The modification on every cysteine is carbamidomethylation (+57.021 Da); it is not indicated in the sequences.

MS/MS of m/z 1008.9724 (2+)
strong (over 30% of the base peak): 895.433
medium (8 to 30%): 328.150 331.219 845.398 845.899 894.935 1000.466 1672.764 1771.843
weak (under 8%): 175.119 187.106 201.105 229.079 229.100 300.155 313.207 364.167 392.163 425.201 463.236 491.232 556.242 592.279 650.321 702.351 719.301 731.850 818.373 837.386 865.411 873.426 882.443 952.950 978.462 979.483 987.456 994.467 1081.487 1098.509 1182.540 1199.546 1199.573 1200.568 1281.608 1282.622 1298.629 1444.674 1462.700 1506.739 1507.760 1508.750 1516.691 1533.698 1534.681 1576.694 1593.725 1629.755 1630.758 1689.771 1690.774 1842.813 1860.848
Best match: [Acetyl]-ADVPMYVTSEYTSAERR, 99%
Mods: acetylation on the N-terminus | Formula: C86H133N23O31S | Precursor mass error: +2.2 ppm | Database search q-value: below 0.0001 | Species: Sordaria macrospora | Observed mass: 2015.930 Da
Fragment ions: y1+ = 175.119, y2+ = 331.219, y7+ = 882.443, y9+ = 1098.509, y10+ = 1199.573, y11+ = 1298.629, y14+ = 1689.771, y14++ = 845.398, y15++ = 894.935, b2+ = 229.079, b3+ = 328.150, b4+ = 425.201, b5+ = 556.242, b6+ = 719.301, b7+ = 818.373, b16+ = 1842.813, y2-H2O+ = 313.207, y6-NH3+ = 702.351, y7-NH3+ = 865.411, y8-NH3+ = 994.467, y9-NH3+ = 1081.487, y10-NH3+ = 1182.540, y11-NH3+ = 1281.608, y12-NH3+ = 1444.674, y14-NH3+ = 1672.764, y15-NH3+ = 1771.843, a3+ = 300.155, precursor-NH3++ = 1000.466, int(PM-CO) = 201.105, int(PM) = 229.100, int(PMY) = 392.163, int(VPMY) = 491.232, int(PMYVT) = 592.279, y11-NH3+ isotope = 1282.622

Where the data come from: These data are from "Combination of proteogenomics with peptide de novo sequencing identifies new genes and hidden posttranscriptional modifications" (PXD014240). Sample origin: Sordaria macrospora. Sample details: strain: R19027 (wild type); genotype: wild type; genome: PRJNA391581; material: mycelium; time: 7 days; medium: BMM liquid medium; method: trypsin digestion, pH 8. Proteolytic enzyme: trypsin.